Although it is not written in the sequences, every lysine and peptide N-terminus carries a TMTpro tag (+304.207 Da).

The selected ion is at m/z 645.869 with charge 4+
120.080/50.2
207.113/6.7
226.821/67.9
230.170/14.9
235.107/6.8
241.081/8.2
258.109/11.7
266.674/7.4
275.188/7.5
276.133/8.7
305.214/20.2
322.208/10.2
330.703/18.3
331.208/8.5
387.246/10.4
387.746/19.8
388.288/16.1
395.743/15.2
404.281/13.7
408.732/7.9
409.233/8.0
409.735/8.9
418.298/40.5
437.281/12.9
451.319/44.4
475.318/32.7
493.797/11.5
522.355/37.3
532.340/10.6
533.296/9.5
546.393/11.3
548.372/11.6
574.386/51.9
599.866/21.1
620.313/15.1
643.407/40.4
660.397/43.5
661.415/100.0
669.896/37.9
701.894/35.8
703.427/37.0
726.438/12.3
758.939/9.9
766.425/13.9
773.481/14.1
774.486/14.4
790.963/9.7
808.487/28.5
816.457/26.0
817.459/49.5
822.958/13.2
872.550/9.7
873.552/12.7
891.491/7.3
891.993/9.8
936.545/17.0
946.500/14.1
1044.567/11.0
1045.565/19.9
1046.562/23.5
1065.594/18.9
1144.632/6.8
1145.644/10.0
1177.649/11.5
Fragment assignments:
| m/z | ion |
|---|---|
| 451.319 | y1 +K |
| 522.355 | y2 +A |
| 766.425 | y4 +DE |
| 599.866 | y5^2 +K |
| 701.894 | y7^2 +GM(ox) |
| 822.958 | y9^2 +EL |
| 418.298 | b1 +I |
| 475.318 | b2 +G |
| 574.386 | b3 +V |
| 661.415 | b4 +S |
| 808.487 | b5 +F |
| 936.545 | b6 +Q |
| 1065.594 | b7 +E |
| 669.896 | y7-CH4SO^2 |
| 790.963 | y9-CH4SO^2 |
| 1044.567 | y13-H2O^2 |
| 643.407 | b4-H2O |
| 546.393 | a3 |
| 207.113 | internal SF-CO |
| 235.107 | internal SF |
| 258.109 | internal QE |
| 276.133 | internal FQ |
| 120.080 | imm(F) |
| 305.214 | whole tag |
Putative peptide: IGVSFQELGM(ox)KDEAK
Probability correct: 99%
Alternatives: none found
Chemical formula: C96[13C]21H193N21[15N]6O34S | Monoisotopic mass: 2579.4451 Da | Backbone bonds with an ion: 12 of 14 | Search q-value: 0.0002 | Protein: Uncharacterized protein (Bd0635, Q6MQ49) | Location: 181-195 | Order not shown by the fragments: G9-M10, D12-E13

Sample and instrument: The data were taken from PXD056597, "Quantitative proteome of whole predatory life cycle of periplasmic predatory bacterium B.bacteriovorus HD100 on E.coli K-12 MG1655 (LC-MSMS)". Origin (species): Bdellovibrio bacteriovorus HD100. Enzyme: trypsin. Instrument used: Orbitrap Fusion Lumos.